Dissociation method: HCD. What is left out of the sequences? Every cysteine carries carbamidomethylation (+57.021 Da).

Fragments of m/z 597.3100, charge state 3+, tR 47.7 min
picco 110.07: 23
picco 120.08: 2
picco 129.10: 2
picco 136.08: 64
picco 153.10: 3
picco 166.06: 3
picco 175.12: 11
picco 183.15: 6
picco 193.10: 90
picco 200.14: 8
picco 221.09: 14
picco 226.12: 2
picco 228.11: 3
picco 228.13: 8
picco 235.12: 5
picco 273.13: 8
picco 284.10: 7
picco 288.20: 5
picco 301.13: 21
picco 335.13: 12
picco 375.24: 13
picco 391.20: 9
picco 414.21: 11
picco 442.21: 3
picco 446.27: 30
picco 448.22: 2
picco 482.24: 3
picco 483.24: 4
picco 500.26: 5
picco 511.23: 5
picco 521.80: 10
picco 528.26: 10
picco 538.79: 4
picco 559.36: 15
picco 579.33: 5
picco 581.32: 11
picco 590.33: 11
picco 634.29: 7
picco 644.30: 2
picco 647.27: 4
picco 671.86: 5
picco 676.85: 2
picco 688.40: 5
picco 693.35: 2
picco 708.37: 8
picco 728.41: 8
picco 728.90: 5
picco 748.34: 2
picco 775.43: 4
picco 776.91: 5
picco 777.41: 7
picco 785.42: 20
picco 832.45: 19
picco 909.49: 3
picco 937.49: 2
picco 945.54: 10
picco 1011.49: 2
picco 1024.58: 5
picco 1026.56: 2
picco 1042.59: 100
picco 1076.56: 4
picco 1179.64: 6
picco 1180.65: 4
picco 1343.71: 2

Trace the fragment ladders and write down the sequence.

The precursor ion at m/z 597.3100 carries charge 3+, so its neutral mass is 1788.908 Da.

y ions: C-terminus first, starting mass water plus a proton (19.018):
y1 175.12: +156.10 = R
y2 288.20: +113.08 = L/I
y3 375.24: +87.04 = S
y4 446.27: +71.03 = A
y5 559.36: +113.09 = L/I
y6 688.40: +129.04 = E
y7 775.43: +87.03 = S
y8 832.45: +57.02 = G
y9 945.54: +113.09 = L/I
y10 1042.59: +97.05 = P
Whole peptide (MH+) minus the last y ion: 747.33 = residues not identified by this step

b series | from N-terminus | start H+ (1.007):
b2 221.09: +220.08 = a gap that may be G + Y (this step gives no order)
b3 335.13: +114.04 = N
b4 448.22: +113.09 = L/I
b6 748.34: +300.12 = a gap that may be H + Y, or N + W (this step gives no order)

Together the steps give <220.08>NL<300.12>PLGSELASLR, with each open stretch written as its mass. L stands for leucine or isoleucine, which have the same mass.

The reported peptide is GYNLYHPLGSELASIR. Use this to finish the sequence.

220.08 Da is GY, whose residues add up to 220.085.
300.12 Da is YH, whose residues add up to 300.122.
The whole peptide comes to 1788.916 Da, against 1788.908 measured.

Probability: 90%
Peak assignments: 110.07 = imm(H), 136.08 = imm(Y), 175.12 = y1, 193.10 = a2, 200.14 = int(NL-CO), 221.09 = b2, 228.13 = int(NL), 235.12 = int(HP), 273.13 = int(YH-CO), 288.20 = y2, 301.13 = int(YH), 335.13 = b3, 375.24 = y3, 391.20 = int(YNL), 414.21 = int(LYH), 446.27 = y4, 448.22 = b4, 521.80 = y10++, 528.26 = int(NLYH), 559.36 = y5, 581.32 = y11-H2O++, 590.33 = y11++, 671.86 = y12++, 688.40 = y6, 728.41 = y13++, 748.34 = b6, 775.43 = y7, 776.91 = y14-NH3++, 777.41 = y14-NH3++ 13C, 785.42 = y14++, 832.45 = y8, 945.54 = y9, 1024.58 = y10-H2O, 1042.59 = y10